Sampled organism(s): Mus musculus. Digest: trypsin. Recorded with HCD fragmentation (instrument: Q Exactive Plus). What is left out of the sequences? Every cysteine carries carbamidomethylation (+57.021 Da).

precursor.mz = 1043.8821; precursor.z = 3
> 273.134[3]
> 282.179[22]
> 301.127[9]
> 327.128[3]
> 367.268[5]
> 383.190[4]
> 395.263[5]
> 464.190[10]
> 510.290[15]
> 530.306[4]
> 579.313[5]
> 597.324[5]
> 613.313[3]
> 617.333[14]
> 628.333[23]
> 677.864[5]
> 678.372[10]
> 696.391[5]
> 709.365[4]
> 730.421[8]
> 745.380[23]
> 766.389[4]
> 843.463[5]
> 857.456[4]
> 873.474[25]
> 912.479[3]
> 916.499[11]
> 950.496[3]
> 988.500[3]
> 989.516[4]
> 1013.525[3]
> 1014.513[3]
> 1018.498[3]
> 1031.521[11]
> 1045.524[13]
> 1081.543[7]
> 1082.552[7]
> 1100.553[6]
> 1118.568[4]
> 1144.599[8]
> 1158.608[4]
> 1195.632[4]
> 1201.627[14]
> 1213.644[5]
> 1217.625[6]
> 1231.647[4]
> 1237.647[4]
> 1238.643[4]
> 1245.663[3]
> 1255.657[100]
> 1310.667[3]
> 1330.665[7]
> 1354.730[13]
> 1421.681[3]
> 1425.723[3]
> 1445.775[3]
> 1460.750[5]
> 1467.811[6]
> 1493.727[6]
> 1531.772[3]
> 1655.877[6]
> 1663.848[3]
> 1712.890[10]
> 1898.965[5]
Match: PLALDSVFSTSLWGGMLVPIGDKPSSIADR (99%)
Modified residues: none
Molecular formula: C141H225N35O43S
Error: +0.9 ppm
Explained intensity: 68%
Backbone bonds with an ion: 19 of 29
Protein match: Sorting and assembly machinery component 50 homolog (Samm50, Q8BGH2)
Residues: 307-336
Observed mass: 3128.624 Da
Order not fixed by the main ion series: P1-A3, S9-S11, P24-R30
Annotated peaks: b3 at 282.179; int WGG at 301.127; a4 at 367.268; int PIGD at 383.190; b4 at 395.263; b5 at 510.290; b6-H2O at 579.313; b6 at 597.324; y12++ at 628.333; y13++ at 677.864; b7-H2O at 678.372; b7 at 696.391; y7 at 745.380; b8 at 843.463; y8 at 873.474; b9-H2O at 912.479; y9 at 988.500; b10-H2O at 1013.525; y10 at 1045.524; b11 at 1118.568; y11 at 1158.608; b12-H2O at 1213.644; y23++ at 1217.625; b12 at 1231.647; y12-H2O at 1237.647; y12-NH3 at 1238.643; y12 at 1255.657; y25++ at 1310.667; y13 at 1354.730; y14 at 1467.811; b15 at 1531.772; y16 at 1655.877; y17 at 1712.890; y18 at 1898.965